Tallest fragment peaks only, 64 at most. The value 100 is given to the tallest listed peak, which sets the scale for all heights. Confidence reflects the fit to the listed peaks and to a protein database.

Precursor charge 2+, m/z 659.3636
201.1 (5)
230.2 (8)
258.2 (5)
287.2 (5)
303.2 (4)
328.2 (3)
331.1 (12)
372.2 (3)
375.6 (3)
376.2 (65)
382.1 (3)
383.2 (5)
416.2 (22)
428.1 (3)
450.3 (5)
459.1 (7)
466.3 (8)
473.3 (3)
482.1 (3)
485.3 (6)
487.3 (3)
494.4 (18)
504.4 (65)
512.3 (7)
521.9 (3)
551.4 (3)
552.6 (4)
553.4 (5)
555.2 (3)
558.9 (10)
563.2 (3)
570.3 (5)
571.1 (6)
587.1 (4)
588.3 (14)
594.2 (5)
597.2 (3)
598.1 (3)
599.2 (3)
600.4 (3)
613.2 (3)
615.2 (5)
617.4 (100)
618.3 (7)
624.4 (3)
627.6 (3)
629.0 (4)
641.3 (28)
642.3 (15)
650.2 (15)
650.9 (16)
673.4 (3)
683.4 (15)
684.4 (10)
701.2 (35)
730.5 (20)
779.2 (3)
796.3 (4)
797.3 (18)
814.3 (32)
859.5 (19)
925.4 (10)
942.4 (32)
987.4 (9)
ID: NSEQEILQK[TMT6plex] (0.99)
PTMs: a TMT 6/10/11-plex tag on K9
Elemental formula: C53[13C]4H97N14[15N]O20
Calculated monoisotopic mass: 1316.7139 Da
Intensity explained: 69%
Bonds covered: 7 of 8
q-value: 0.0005
Protein: Neuroblastoma amplified sequence (Nbas, E9Q411)
Measured neutral mass: 1316.713 Da
Fragment ions:
  303.2 a3
  331.1 b3
  376.2 y1
  459.1 b4
  487.3 y2-NH3
  494.4 y6^2
  504.4 y2
  558.9 y7^2
  570.3 b5-H2O
  571.1 b5-NH3
  588.3 b5
  600.4 y3-NH3
  617.4 y3
  618.3 y3 isotope
  650.2 precursor-H2O^2
  683.4 b6-H2O
  701.2 b6
  730.5 y4
  796.3 b7-H2O
  797.3 b7-NH3
  814.3 b7
  859.5 y5
  925.4 b8-NH3
  942.4 b8

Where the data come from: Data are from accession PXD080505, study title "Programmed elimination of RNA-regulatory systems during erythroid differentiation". Species in the dataset: Homo sapiens and Mus musculus. Sample conditions: material: sorted blood reticulocytes; method: TMT multiplexed, SPS-MS3 with FAIMS; fraction: BPRP fraction 05. The protease here was trypsin. Fragmentation was carried out by CID. Fragment m/z values are accurate only to about 0.5.